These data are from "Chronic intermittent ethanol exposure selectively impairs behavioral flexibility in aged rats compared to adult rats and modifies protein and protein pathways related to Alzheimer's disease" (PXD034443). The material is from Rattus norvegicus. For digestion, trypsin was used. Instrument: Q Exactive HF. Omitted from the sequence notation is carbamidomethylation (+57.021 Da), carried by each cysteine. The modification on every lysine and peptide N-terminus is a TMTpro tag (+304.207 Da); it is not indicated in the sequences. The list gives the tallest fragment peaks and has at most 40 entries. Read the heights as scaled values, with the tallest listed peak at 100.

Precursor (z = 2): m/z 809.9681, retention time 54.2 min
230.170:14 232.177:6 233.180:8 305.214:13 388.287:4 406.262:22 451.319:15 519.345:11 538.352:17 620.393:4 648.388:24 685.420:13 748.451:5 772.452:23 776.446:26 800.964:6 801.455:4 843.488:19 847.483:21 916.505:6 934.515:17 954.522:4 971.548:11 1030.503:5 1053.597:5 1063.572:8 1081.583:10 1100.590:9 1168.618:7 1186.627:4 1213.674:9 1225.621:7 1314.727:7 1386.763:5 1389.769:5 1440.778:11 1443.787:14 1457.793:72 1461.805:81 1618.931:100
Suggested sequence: TLEQASFSK
Conf.: very high
Calculated mass: 1617.9223 Da | Precursor error: -0.4 ppm | Intensity explained: 62% | Bonds covered: 8 of 8 | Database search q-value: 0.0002
Assigned peaks: whole tag 305.214, b1 406.262, y1 451.319, b2 519.345, y2 538.352, a3 620.393, b3 648.388, y3 685.420, a4 748.451, y4 772.452, b4 776.446, parent-H2O++ 800.964, parent-NH3++ 801.455, y5 843.488, b5 847.483, b6-H2O 916.505, b6 934.515, y6-NH3 954.522, y6 971.548, b7-H2O 1063.572, b7 1081.583, y7 1100.590, b8 1168.618, y8 1213.674, parent 1618.931